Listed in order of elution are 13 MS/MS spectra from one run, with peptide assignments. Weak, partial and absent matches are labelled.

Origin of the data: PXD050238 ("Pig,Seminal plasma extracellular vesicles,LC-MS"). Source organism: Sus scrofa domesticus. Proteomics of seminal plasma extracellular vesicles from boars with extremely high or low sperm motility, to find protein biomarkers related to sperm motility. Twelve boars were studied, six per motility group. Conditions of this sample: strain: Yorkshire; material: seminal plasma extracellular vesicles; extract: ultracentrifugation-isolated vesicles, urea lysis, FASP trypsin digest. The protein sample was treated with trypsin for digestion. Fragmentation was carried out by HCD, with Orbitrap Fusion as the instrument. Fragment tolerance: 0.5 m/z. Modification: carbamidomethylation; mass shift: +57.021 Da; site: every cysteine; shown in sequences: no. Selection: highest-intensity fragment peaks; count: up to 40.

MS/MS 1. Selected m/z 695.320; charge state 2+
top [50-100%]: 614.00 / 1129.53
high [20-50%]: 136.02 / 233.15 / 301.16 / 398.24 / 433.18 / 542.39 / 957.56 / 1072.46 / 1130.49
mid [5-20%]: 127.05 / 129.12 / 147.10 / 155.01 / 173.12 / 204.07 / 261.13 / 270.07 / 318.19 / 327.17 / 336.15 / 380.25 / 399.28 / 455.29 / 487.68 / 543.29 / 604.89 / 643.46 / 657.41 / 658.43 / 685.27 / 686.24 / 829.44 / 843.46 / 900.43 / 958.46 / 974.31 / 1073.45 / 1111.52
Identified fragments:
147.10,y1
204.07,y2
301.16,y3
398.24,y4
455.29,y5
542.39,y6
657.41,y7
843.46,y9
900.43,y10
957.56,y11
1072.46,y12
1129.53,y13
614.00,y14++
261.13,b2
318.19,b3
433.18,b4
129.12,y1-H2O
380.25,y4-H2O
1111.52,y13-H2O
604.89,y14-H2O++
974.31,b11-H2O
233.15,a2
686.24,precursor-H2O++
399.28,y4 13C
543.29,y6 13C
658.43,y7 13C
958.46,y11 13C
1073.45,y12 13C
1130.49,y13 13C
Candidate sequences: {"YPGN[+0.9840]GGSVDSGPPGK": "98%"}
PTMs: deamidation on N4
Monoisotopic mass: 1388.6208 Da

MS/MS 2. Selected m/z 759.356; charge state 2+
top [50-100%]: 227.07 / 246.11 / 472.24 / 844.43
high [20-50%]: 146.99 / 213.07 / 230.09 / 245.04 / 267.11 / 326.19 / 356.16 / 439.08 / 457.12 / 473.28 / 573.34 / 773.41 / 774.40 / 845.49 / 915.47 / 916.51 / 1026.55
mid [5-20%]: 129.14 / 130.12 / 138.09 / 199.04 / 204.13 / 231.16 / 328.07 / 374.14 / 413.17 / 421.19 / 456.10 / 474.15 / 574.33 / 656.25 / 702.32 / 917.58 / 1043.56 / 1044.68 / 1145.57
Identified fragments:
146.99,y1
246.11,y2
472.24,y4
573.34,y5
702.32,y6
773.41,y7
844.43,y8
915.47,y9
1043.56,y10
245.04,b2
374.14,b3
129.14,y1-H2O
130.12,y1-NH3
1026.55,y10-NH3
227.07,b2-H2O
356.16,b3-H2O
457.12,b4-H2O
656.25,b6-H2O
473.28,y4 13C
574.33,y5 13C
1044.68,y10 13C
Candidate sequences: {"EN[+0.9840]ETQAAAETPEVK": "98%"}
PTMs: deamidation on N2
Monoisotopic mass: 1516.6893 Da
Protein's organism: Sus scrofa

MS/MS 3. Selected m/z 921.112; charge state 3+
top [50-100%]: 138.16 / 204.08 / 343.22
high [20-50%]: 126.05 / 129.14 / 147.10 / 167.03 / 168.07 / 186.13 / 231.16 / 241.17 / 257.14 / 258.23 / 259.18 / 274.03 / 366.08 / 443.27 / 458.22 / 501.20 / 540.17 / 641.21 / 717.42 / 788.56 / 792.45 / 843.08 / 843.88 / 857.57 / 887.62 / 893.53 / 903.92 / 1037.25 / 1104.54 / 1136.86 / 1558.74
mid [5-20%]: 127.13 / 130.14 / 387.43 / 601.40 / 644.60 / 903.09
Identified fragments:
147.10,y1
138.16,y2++
501.20,y4
717.42,y6
788.56,y7
887.62,y8
843.08,y15++
259.18,b2
129.14,y1-H2O
257.14,y2-H2O
241.17,b2-H2O
231.16,a2
Candidate sequences: {"EEETSIDAAEKPKEVTDVAESPEQK selected as M+2": "90%"}
PTMs: none
Monoisotopic mass: 2758.3032 Da

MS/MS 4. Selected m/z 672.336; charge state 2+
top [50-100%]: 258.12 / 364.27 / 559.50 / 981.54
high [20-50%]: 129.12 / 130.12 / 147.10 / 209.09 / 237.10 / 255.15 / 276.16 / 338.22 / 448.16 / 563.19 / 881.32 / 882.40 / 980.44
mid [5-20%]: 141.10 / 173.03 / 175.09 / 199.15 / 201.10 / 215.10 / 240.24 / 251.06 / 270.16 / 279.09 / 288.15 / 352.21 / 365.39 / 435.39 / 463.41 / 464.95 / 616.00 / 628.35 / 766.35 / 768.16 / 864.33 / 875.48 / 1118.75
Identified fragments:
147.10,y1
276.16,y2
448.16,y4
563.19,y5
881.32,y8
980.44,y9
559.50,y10++
616.00,y11++
364.27,b3
463.41,b4
129.12,y1-H2O
130.12,y1-NH3
258.12,y2-H2O
864.33,y8-NH3
209.09,b2-H2O
199.15,a2
435.39,a4
365.39,b3 13C
Candidate sequences: {"ILHVNGFN[+0.9840]GDEK": "70%", "ILHVN[+0.9840]GFNGDEK": "30%"}
Protein's organism: Sus scrofa

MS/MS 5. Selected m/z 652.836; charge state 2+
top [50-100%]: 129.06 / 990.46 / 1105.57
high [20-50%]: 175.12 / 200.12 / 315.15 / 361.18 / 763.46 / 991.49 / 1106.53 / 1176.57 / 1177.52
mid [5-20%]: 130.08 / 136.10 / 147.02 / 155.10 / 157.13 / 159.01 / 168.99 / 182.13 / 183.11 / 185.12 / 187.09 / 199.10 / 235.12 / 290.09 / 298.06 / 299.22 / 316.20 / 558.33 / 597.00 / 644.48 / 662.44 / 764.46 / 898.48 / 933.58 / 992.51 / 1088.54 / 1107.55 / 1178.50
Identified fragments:
175.12,y1
361.18,y3
662.44,y5
763.46,y6
933.58,y8
990.46,y9
1105.57,y10
1176.57,y11
200.12,b2
315.15,b3
157.13,y1-H2O
1088.54,y10-NH3
182.13,b2-H2O
298.06,b3-NH3
159.01,imm. W
764.46,y6 13C
991.49,y9 13C
1106.53,y10 13C
1177.52,y11 13C
Candidate sequences: {"KAN[+0.9840]GGITWN[+0.9840]SVR": "99%"}
PTMs: deamidation on N3 and deamidation on N9
Monoisotopic mass: 1303.6521 Da

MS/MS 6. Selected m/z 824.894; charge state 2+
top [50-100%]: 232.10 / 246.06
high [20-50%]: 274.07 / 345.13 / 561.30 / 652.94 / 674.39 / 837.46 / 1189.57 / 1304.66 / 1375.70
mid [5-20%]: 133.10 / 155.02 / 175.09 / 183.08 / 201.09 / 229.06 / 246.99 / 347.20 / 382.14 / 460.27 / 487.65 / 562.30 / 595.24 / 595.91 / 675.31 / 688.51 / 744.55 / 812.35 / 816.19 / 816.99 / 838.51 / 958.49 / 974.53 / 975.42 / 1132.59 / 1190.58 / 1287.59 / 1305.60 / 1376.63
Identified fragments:
175.09,y1
232.10,y2
347.20,y3
561.30,y5
674.39,y6
837.46,y7
974.53,y8
487.65,y8++
1132.59,y10
1304.66,y12
652.94,y12++
1375.70,y13
688.51,y13++
274.07,b2
345.13,b3
675.31,b7
812.35,b8
975.42,b9
1287.59,y12-NH3
958.49,b9-NH3
133.10,a1
246.06,a2
460.27,y4 or b4
595.24,y11++ or b11++
1189.57,y11 or b11
816.19,precursor-H2O++
562.30,y5 13C
838.51,y7 13C
1305.60,y12 13C
1376.63,y13 13C
Candidate sequences: {"CLAN[+0.9840]GGTHYITLDGR": "95%"}
PTMs: deamidation on N4
Monoisotopic mass: 1647.7675 Da

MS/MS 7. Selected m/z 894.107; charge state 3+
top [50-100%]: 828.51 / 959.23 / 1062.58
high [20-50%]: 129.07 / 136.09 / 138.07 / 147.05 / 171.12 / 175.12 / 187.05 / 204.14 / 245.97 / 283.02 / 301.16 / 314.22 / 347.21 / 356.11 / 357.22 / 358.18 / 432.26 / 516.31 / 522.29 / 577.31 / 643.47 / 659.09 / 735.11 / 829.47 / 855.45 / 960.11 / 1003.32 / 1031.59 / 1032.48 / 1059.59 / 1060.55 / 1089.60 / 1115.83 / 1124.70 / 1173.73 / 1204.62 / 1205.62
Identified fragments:
147.05,y1
347.21,y3
828.51,y8
1062.58,y10
959.23,y18++
1124.70,y21++
187.05,b2
301.16,b3
432.26,b4
129.07,y1-H2O
659.09,b12++ or b6-NH3
829.47,y8 13C
Candidate sequences: {"VSNMEDSPTDIQATQPHPPSTVSIK selected as M+1": "90%"}
PTMs: none
Monoisotopic mass: 2678.2858 Da

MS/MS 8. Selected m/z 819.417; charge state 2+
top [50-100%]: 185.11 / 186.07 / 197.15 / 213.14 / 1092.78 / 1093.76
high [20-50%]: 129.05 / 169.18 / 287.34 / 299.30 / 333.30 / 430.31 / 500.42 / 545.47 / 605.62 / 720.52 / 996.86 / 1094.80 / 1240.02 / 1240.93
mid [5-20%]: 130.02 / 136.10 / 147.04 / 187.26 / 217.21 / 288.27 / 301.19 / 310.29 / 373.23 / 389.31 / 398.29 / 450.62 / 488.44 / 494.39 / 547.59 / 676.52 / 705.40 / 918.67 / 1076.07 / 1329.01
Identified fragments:
147.04,y1
389.31,y3
605.62,y5
720.52,y6
1092.78,y9
213.14,b2
398.29,b4
545.47,b5
500.42,y4-H2O
185.11,a2
1093.76,y9 13C
Candidate sequences: {"VIGQFPFQDSELEK selected as M+1": "98%"}
PTMs: none
Monoisotopic mass: 1635.8144 Da
Protein's organism: Sus scrofa

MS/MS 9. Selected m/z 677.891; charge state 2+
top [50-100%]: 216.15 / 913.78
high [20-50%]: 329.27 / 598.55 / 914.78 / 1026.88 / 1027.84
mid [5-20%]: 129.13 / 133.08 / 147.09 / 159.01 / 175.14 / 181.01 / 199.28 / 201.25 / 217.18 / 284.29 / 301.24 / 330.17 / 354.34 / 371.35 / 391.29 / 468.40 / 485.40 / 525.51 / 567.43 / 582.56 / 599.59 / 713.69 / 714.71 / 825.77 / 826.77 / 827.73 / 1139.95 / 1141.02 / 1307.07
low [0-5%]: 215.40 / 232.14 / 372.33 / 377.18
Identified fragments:
175.14,y1
371.35,y3
485.40,y4
598.55,y5
713.69,y6
826.77,y7
913.78,y8
1026.88,y9
1139.95,y10
216.15,b2
329.27,b3
354.34,y3-NH3
468.40,y4-NH3
199.28,b2-NH3
301.24,a3
599.59,y5 13C
714.71,y6 13C
827.73,y7 13C
914.78,y8 13C
1027.84,y9 13C
1141.02,y10 13C
Candidate sequences: {"SQIISLN[+0.9840]LNPVR": "95%"}
PTMs: deamidation on N7
Monoisotopic mass: 1353.7616 Da

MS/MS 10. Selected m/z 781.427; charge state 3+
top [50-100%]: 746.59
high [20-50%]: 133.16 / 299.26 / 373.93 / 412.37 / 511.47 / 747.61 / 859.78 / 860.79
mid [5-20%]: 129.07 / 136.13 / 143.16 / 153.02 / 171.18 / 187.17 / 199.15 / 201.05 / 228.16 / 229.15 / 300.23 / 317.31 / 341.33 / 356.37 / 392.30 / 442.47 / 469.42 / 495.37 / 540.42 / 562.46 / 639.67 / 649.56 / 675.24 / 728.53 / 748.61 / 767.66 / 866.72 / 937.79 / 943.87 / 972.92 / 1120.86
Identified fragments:
392.30,y4
562.46,y6
649.56,y7
746.59,y8
373.93,y8++
859.78,y9
972.92,y10
171.18,b2
299.26,b3
412.37,b4
511.47,b5
639.67,b6
767.66,b7
866.72,b8
937.79,b9
728.53,y8-H2O
143.16,a2
747.61,y8 13C
860.79,y9 13C
Candidate sequences: {"AVQLVQQVASSN[+0.9840]GSILPSGLSASK": "90%"}
PTMs: deamidation on N12
Monoisotopic mass: 2341.2489 Da

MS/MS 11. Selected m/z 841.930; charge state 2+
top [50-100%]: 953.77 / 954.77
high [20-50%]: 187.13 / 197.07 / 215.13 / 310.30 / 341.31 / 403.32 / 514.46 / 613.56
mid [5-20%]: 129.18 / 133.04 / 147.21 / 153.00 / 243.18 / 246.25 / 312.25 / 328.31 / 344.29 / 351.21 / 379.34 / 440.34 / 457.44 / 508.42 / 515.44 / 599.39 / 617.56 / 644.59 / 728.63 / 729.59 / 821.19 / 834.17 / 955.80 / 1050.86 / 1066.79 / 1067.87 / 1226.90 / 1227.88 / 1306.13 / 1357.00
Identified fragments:
147.21,y1
310.30,y2
514.46,y4
613.56,y5
728.63,y6
953.77,y8
1066.79,y9
215.13,b2
328.31,b3
617.56,b5
129.18,y1-H2O
440.34,y3-NH3
599.39,b5-H2O
1357.00,b12-NH3
457.44,y3 or b4
1226.90,b11 or y10
515.44,y4 13C
954.77,y8 13C
Candidate sequences: {"ITLECLPQN[+0.9840]VGFYK": "95%"}
PTMs: deamidation on N9
Monoisotopic mass: 1681.8385 Da

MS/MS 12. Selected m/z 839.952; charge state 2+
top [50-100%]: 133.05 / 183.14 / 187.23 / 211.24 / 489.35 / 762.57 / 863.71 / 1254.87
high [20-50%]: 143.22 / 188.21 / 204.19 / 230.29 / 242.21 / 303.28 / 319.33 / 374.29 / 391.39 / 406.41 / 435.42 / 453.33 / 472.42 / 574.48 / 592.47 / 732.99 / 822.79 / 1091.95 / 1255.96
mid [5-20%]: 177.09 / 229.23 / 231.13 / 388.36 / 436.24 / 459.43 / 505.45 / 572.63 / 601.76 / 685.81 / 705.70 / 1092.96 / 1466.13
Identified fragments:
204.19,y2
319.33,y3
406.41,y4
505.45,y5
592.47,y6
705.70,y7
762.57,y8
863.71,y9
1091.95,y11
1254.87,y12
732.99,y14++
388.36,y4-H2O
574.48,y6-H2O
187.23,a2
1092.96,y11 13C
1255.96,y12 13C
Candidate sequences: {"TIPLYN[+0.9840]LTGLSVSN[+0.9840]GK": "95%"}
PTMs: deamidation on N6 and deamidation on N14
Monoisotopic mass: 1677.8825 Da
Protein's organism: Sus scrofa

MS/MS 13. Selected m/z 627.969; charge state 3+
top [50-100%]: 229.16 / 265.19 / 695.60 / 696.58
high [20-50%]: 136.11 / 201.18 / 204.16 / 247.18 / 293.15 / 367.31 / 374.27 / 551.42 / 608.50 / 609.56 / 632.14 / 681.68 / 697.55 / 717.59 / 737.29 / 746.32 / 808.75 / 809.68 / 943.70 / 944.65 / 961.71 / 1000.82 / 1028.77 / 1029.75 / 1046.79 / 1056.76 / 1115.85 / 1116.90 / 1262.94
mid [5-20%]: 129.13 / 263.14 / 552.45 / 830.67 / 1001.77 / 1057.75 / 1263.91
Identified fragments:
204.16,y2
367.31,y3
551.42,y5
608.50,y6
695.60,y7
808.75,y8
1115.85,y11
1262.94,y12
632.14,y12++
681.68,y13++
746.32,y14++
293.15,b2
129.13,y1-H2O
737.29,y14-H2O++
374.27,b3-H2O
265.19,a2
961.71,b8 or y10-NH3
136.11,imm. Y
552.45,y5 13C
696.58,y7 13C
1116.90,y11 13C
1263.91,y12 13C
Candidate sequences: {"EYVEVFDGLLSGPSYGK with a sodium ion in place of a proton (+21.982 Da) (unlocalised)": "90%"}